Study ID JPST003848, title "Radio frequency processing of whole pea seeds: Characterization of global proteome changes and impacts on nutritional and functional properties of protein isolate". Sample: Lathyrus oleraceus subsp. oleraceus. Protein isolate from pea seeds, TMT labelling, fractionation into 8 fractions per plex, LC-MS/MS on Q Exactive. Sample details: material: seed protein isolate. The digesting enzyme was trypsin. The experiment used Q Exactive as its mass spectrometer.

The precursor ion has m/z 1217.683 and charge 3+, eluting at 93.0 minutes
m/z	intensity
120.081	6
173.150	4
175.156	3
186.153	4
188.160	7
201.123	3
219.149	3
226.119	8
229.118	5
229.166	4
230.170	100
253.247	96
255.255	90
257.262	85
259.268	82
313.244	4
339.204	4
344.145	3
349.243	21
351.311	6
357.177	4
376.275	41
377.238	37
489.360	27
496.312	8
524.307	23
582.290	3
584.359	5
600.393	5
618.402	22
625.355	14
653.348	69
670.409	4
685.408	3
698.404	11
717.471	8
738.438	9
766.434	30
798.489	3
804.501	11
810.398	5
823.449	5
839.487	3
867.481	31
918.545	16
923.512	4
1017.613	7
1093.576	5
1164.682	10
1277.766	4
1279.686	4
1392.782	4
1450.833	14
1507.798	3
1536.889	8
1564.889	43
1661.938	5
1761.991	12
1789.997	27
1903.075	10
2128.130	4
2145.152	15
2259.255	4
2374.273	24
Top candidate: [+229.1629]-FFEITPEK[+229.1629]NPQLQDLDIFVNSVEIK[+229.1629] - high
Modifications: a TMT 6/10/11-plex tag on the N-terminus, a TMT 6/10/11-plex tag on K8 and a TMT 6/10/11-plex tag on K25
Formula: C161[13C]12H271N34[15N]3O48
Theoretical neutral mass: 3650.0216 Da
Backbone bonds with an ion: 21 of 24
Precursor neutral mass: 3650.027 Da
Residues the ladder does not order: P6-E7, Q13-L15
Annotated peaks:
- imm F, 120.081
- DL-CO internal, 201.123
- PQ internal, 226.119
- DL internal, 229.118
- intact tag, 230.170
- PQL internal, 339.204
- DLD internal, 344.145
- a1, 349.243
- LQD internal, 357.177
- y1, 376.275
- b1, 377.238
- y2, 489.360
- a2, 496.312
- b2, 524.307
- PQLQD internal, 582.290
- PEK[+229.1629] internal, 584.359
- y3-H2O, 600.393
- y3, 618.402
- a3, 625.355
- b3, 653.348
- TPEK[+229.1629] internal, 685.408
- PEK[+229.1629]N internal, 698.404
- y4, 717.471
- a4, 738.438
- b4, 766.434
- y5, 804.501
- a5, 839.487
- b5, 867.481
- y6, 918.545
- PEK[+229.1629]NPQ internal, 923.512
- y7, 1017.613
- b7, 1093.576
- y8, 1164.682
- y9, 1277.766
- y10, 1392.782
- b8, 1450.833
- a9, 1536.889
- b9, 1564.889
- b10, 1661.938
- a11, 1761.991
- b11, 1789.997
- b12, 1903.075
- b14-H2O, 2128.130
- b15, 2259.255
- b16, 2374.273